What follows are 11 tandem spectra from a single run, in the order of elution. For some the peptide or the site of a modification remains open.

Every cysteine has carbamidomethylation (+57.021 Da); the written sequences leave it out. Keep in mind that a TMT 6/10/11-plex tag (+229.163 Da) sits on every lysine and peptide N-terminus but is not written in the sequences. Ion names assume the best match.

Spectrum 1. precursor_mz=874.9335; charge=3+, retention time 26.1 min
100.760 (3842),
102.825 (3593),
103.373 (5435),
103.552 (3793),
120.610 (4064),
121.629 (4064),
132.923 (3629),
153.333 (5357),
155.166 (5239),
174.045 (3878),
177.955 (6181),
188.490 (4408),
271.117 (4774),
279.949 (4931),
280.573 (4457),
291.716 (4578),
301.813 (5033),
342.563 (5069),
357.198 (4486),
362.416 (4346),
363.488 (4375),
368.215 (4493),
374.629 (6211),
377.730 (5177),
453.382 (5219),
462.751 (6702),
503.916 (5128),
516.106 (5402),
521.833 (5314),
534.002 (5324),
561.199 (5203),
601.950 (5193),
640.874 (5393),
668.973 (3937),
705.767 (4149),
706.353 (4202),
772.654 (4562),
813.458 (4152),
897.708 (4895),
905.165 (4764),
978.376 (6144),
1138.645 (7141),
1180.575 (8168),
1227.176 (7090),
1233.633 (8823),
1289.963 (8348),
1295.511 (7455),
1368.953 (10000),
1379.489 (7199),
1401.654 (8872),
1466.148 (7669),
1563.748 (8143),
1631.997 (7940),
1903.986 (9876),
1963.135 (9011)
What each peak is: none
Potential peptides: unidentified

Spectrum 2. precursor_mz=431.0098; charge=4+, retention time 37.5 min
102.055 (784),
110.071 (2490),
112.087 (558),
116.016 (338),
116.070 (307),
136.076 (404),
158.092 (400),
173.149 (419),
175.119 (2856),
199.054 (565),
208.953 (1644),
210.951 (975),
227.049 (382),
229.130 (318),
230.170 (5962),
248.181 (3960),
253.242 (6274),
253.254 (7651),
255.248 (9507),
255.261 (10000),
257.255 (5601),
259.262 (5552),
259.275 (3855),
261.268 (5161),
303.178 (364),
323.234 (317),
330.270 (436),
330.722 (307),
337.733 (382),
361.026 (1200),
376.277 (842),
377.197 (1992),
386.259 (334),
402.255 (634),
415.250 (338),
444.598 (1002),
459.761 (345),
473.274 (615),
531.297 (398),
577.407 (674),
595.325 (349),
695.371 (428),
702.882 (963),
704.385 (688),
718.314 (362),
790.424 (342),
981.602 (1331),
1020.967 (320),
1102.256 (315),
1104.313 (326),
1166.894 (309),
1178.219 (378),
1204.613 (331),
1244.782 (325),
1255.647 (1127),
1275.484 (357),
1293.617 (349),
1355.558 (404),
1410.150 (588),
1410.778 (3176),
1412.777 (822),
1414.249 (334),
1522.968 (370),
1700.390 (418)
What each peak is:
102.06  imm E
112.09  imm R-NH3
158.09  y(1)-NH3
175.12  y(1)
230.17  whole tag
330.72  y(3) 2+
337.73  b(2) 2+
402.26  b(3) 2+
459.76  y(5) 2+
531.30  b(5) 2+
595.33  b(6) 2+
Potential peptides: {"SKEEEQKR": "60%"}

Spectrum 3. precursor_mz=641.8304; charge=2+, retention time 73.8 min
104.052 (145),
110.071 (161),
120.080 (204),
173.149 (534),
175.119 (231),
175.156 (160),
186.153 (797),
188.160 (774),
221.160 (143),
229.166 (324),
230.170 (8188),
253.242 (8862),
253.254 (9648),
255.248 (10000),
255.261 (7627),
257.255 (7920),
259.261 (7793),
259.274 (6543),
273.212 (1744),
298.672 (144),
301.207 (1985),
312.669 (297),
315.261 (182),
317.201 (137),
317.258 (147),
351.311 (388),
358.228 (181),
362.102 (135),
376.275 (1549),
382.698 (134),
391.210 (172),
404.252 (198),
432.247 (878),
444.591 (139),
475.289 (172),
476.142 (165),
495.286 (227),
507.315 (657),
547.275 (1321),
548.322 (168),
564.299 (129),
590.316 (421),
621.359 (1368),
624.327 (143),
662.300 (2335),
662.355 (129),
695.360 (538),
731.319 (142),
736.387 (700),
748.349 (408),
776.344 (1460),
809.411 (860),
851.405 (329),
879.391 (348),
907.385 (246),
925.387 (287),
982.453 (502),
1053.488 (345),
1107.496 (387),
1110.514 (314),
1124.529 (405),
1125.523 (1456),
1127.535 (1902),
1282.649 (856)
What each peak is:
104.05  imm M
230.17  whole tag
273.21  a(1)
301.21  b(1)
376.28  y(1)
404.25  a(2)
432.25  b(2)
507.32  y(2)
547.28  b(3)
621.36  y(3)
662.30  b(4)
736.39  y(4)
748.35  a(5)
776.34  b(5)
851.41  y(5)
879.39  a(6)
907.39  b(6)
982.45  y(6)
1282.65  parent
Potential peptides: {"AMDDNMK": "99%"}
Molecular formula: C47[13C]8H93N11[15N]2O17S2; Precursor error: -0.0 ppm; Explained intensity: 26%; Backbone bonds with an ion: 6 of 6; Order taken from the database: none

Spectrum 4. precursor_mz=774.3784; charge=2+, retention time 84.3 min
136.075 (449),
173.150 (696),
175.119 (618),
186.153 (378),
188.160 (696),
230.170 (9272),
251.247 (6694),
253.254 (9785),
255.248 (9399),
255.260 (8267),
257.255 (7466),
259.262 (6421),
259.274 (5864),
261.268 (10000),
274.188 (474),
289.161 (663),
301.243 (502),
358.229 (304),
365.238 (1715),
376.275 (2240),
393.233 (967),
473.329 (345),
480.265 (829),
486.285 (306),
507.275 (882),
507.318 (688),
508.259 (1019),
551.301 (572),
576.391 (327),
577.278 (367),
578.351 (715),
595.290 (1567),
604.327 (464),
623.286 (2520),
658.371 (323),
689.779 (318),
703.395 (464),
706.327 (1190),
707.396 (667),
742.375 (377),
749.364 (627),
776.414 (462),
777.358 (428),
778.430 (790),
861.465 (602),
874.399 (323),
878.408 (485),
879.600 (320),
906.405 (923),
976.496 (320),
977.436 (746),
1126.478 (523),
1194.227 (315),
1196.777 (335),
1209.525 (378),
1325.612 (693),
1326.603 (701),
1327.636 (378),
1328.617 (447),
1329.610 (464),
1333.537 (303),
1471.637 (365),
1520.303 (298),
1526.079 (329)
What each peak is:
136.08  imm Y
230.17  whole tag
365.24  a(1)
376.28  y(1)
393.23  b(1)
480.27  a(2)
507.32  y(2)
508.26  b(2)
578.35  y(3)
595.29  a(3)
623.29  b(3)
706.33  b(4)-CH4SO
707.40  y(4)
742.38  parent-CH4SO 2+
777.36  b(5)-CH4SO
778.43  y(5)
861.47  y(6)-CH4SO
906.41  b(6)-CH4SO
976.50  y(7)-CH4SO
977.44  b(7)-CH4SO
Potential peptides: {"YDDM(ox)AEAMK": "90%"}
Molecular formula: C60[13C]8H108N12[15N]2O22S2; Precursor error: +0.6 ppm; Explained intensity: 26%; Backbone bonds with an ion: 8 of 8; Protein match: 14-3-3 protein epsilon (MGAL_10B065428, A0A8B6HI14); Protein's organism: Mytilus galloprovincialis; Order taken from the database: none

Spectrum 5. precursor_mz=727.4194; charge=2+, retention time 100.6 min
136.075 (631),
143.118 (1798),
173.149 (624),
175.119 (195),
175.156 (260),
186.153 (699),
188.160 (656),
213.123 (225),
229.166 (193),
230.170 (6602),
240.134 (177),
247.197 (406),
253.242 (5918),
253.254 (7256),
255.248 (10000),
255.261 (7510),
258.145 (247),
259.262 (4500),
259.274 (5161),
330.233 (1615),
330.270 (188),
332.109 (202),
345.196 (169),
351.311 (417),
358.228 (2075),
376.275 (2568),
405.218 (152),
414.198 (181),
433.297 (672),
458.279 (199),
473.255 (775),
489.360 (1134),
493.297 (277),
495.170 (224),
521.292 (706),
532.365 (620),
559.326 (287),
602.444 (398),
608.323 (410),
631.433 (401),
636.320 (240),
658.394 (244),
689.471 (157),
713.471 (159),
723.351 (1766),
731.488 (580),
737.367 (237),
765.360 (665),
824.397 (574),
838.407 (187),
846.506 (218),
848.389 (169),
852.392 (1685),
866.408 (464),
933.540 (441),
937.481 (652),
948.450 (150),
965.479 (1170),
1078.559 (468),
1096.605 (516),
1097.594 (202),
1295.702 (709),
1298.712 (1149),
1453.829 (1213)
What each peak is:
136.08  imm Y
230.17  whole tag
330.23  a(1)
332.11  SDE internal
358.23  b(1)
376.28  y(1)
489.36  y(2)
493.30  a(2)
495.17  YSDE internal
521.29  b(2)
602.44  y(3)
608.32  b(3)
713.47  y(4)-H2O
723.35  b(4)
731.49  y(4)
824.40  a(5)
846.51  y(5)
852.39  b(5)
933.54  y(6)
937.48  a(6)
948.45  b(6)-NH3
965.48  b(6)
1078.56  b(7)
1096.61  y(7)
1453.83  parent
Potential peptides: {"QYSDELIK": "95%"}
Molecular formula: C60[13C]8H110N12[15N]2O20; Precursor error: +0.9 ppm; Explained intensity: 33%; Backbone bonds with an ion: 7 of 7; Protein match: Perilipin-2 (MGAL_10B009849, A0A8B6C3Q2); Protein's organism: Mytilus galloprovincialis; Order taken from the database: none

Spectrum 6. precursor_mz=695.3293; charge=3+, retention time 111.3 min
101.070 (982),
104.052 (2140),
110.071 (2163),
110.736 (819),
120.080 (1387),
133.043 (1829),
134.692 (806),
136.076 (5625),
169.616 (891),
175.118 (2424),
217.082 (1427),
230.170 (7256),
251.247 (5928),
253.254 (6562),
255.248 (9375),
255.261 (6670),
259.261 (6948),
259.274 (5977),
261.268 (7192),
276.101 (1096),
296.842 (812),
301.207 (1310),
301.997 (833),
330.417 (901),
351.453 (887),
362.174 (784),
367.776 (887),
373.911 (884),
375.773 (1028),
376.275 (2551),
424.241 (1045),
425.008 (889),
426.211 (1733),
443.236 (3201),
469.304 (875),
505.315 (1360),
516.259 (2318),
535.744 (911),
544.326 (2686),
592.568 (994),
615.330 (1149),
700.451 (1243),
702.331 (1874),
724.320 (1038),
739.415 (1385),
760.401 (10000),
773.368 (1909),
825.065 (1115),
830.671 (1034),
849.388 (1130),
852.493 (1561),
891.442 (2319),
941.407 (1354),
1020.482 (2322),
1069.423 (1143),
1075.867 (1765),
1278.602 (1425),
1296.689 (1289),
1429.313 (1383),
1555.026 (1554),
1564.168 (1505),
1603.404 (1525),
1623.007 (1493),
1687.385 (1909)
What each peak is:
101.07  imm Q
104.05  imm M
133.04  imm C(cam)
136.08  imm Y
175.12  y(1)
230.17  whole tag
301.21  b(1)
426.21  y(4)-NH3
443.24  y(4)
544.33  b(4)
702.33  y(6)
760.40  b(6)
773.37  y(7)
891.44  b(7)
1020.48  b(8)
Potential peptides: {"ASGVTDMEQYACVPGNR": "99%"}
Molecular formula: C83[13C]4H139N24[15N]O30S2; Precursor error: -0.2 ppm; Explained intensity: 32%; Backbone bonds with an ion: 9 of 16; Protein match: Hydroxysteroid dehydrogenase-like protein 2 (MGAL_10B011465, A0A8B6BVE0); Protein's organism: Mytilus galloprovincialis; Order taken from the database: S2-V4, T5-D6, Q9-Y10, C12-V13, P14-N16

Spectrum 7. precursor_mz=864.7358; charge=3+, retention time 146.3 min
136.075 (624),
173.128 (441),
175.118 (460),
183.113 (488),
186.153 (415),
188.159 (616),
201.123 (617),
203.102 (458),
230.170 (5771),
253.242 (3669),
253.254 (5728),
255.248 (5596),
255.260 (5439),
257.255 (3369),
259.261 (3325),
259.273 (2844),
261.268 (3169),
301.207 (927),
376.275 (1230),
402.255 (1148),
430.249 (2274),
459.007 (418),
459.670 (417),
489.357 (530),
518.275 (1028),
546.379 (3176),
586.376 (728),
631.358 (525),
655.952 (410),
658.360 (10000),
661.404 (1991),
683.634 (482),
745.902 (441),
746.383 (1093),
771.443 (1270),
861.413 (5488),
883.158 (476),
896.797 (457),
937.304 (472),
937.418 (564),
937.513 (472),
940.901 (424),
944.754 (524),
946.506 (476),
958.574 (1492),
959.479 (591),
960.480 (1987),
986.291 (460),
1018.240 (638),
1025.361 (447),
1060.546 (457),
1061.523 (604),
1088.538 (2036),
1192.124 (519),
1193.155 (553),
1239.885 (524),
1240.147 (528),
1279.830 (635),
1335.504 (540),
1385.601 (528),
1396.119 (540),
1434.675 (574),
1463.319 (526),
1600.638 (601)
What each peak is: none
Potential peptides: unassigned

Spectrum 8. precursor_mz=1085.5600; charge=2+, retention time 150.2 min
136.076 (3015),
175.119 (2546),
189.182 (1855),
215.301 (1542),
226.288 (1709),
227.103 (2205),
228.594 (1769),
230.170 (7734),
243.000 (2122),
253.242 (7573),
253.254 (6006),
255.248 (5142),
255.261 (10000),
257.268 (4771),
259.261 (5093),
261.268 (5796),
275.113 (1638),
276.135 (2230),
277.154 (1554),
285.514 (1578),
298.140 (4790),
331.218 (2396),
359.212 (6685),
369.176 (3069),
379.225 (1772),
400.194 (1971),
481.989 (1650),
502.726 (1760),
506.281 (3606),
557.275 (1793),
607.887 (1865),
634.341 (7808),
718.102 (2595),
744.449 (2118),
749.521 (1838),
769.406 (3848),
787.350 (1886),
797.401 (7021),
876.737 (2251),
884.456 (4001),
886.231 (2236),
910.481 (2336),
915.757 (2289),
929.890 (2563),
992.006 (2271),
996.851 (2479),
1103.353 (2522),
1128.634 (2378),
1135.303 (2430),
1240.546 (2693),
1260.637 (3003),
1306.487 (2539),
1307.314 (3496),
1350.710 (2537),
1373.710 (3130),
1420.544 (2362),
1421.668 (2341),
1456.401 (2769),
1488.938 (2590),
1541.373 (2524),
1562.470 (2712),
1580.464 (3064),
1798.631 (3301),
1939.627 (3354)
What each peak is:
136.08  imm Y
175.12  y(1)
230.17  whole tag
298.14  PEA internal
331.22  a(1)
359.21  b(1)
369.18  PEAA internal
400.19  y(3)-NH3
506.28  b(2)
634.34  b(3)
769.41  a(4)
797.40  b(4)
884.46  y(8)
910.48  b(5)
1260.64  y(11)
1373.71  y(12)
Potential peptides: {"EFQYIYNVPEAAVQNR": "90%"}
Molecular formula: C96[13C]4H149N24[15N]O29; Precursor error: -0.1 ppm; Explained intensity: 33%; Backbone bonds with an ion: 7 of 15; Protein match: Uncharacterized protein (MGAL_10B050894, A0A8B6H2S7); Protein's organism: Mytilus galloprovincialis; Order taken from the database: Y6-V8, P9-N15

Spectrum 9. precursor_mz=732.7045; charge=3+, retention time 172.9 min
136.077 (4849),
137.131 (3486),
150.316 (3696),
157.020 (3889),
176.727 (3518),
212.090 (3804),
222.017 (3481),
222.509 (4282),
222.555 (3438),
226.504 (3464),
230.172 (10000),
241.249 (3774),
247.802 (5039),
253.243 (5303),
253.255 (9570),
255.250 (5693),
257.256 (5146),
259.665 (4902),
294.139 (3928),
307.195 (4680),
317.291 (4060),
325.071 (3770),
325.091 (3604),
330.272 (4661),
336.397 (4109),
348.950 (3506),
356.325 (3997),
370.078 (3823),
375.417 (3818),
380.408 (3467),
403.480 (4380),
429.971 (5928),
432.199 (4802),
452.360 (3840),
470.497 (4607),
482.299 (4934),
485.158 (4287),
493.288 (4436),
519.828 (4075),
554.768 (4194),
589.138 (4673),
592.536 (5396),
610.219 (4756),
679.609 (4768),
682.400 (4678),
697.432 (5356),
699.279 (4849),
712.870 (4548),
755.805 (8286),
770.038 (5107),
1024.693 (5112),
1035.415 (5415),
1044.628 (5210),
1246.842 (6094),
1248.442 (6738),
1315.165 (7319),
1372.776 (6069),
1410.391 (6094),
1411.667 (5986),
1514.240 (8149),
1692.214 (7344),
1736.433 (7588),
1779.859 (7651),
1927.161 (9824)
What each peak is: none
Potential peptides: no peptide assigned

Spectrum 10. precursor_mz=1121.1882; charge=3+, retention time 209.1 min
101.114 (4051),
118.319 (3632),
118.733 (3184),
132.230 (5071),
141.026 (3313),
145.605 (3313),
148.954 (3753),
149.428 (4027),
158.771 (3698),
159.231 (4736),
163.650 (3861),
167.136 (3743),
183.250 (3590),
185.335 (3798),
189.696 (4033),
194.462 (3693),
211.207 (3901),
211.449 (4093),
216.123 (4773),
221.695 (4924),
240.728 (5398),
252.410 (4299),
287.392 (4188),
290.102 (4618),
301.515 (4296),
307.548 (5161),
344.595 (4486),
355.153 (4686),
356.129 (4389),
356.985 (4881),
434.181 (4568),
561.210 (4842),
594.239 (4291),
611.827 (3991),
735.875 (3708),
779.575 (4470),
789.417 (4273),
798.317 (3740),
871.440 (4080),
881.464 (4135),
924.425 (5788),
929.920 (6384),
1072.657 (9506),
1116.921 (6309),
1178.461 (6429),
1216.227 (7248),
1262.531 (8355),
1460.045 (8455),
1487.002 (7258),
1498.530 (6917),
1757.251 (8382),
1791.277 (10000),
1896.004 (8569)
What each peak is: none
Potential peptides: no reliable match

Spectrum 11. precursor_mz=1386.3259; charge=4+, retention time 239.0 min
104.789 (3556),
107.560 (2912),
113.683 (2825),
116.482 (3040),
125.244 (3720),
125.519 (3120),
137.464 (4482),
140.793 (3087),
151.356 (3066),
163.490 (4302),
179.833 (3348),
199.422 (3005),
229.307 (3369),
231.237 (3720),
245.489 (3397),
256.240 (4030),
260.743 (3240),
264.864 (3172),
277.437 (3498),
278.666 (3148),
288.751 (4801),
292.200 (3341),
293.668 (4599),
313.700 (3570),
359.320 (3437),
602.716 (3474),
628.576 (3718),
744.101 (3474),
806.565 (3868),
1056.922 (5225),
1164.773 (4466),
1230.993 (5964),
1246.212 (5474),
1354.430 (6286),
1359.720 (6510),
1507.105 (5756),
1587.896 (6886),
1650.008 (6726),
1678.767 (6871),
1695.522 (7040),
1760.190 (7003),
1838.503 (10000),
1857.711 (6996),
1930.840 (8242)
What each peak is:
1838.50  y(28) 2+
Potential peptides: {"YIIKPLLKPILSCTQDNGKHKAIFHGYIGLIIDISNFR": "60%", "MTLPNGIAKNTALQENVFVVLVCILNKIPIFLVGKPGCSK": "10%"}
More than one sequence is compatible with the scan.

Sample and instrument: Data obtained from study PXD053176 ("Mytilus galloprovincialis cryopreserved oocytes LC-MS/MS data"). The sample was prepared from Mytilus galloprovincialis. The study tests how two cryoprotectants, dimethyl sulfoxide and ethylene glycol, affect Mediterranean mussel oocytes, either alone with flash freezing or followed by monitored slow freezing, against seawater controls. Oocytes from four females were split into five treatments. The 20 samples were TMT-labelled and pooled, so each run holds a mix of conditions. Sample details: material: oocytes; multiplexed conditions: seawater control, DMSO 1.5 M, ethylene glycol 1.5 M, each cryoprotectant with flash freezing or monitored slow freezing; fraction: 3. Proteolysis: trypsin. Instrument of acquisition: LTQ Orbitrap Elite.